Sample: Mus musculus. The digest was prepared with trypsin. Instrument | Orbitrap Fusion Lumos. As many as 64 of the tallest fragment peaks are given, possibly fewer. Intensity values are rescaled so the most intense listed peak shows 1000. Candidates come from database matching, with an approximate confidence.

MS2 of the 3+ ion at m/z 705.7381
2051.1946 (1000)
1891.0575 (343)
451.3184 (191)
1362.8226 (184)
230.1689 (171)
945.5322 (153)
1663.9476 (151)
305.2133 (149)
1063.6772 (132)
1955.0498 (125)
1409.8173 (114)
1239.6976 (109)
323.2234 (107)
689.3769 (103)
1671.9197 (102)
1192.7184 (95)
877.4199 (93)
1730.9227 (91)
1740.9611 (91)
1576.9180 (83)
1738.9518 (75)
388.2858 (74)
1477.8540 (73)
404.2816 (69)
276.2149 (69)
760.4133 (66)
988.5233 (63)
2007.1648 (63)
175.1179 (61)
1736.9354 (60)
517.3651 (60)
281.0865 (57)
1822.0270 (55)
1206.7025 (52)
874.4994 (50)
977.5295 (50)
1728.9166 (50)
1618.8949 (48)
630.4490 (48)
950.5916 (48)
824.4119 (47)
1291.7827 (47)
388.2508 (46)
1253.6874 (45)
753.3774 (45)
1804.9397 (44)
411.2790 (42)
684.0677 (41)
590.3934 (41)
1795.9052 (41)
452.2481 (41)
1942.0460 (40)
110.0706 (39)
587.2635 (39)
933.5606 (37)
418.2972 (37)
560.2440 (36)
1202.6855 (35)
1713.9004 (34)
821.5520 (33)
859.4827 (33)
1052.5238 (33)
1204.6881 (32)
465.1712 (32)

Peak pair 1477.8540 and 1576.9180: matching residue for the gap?
Difference 99.0640, in line with valine (V) (residue mass 99.0684).

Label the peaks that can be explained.
- 451.3184: y1
- 821.5520: y4
- 411.2790: y4²⁺
- 950.5916: y5
- 1063.6772: y6
- 1192.7184: y7
- 1291.7827: y8
- 1362.8226: y9
- 1477.8540: y10
- 1576.9180: y11
- 1663.9476: y12
- 452.2481: b1
- 753.3774: b4
- 824.4119: b5
- 1052.5238: b7
- 590.3934: y2-NH3
- 933.5606: y5-NH3
- 689.3769: b4-CH4SO
- 760.4133: b5-CH4SO
- 859.4827: b6-CH4SO
- 988.5233: b7-CH4SO
- 305.2133: tag ion

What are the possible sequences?
(+304.21)-M(+15.99)SVDAVEIETLRK(+304.21) - 99%

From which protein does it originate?
General transcription factor II-I (Gtf2i, Q9ESZ8), residues 102 to 114.

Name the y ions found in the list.
y1, y4, y5, y6, y7, y8, y9, y10, y11 and y12.

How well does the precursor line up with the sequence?
+1.1 ppm, based on a calculated m/z of 705.7374.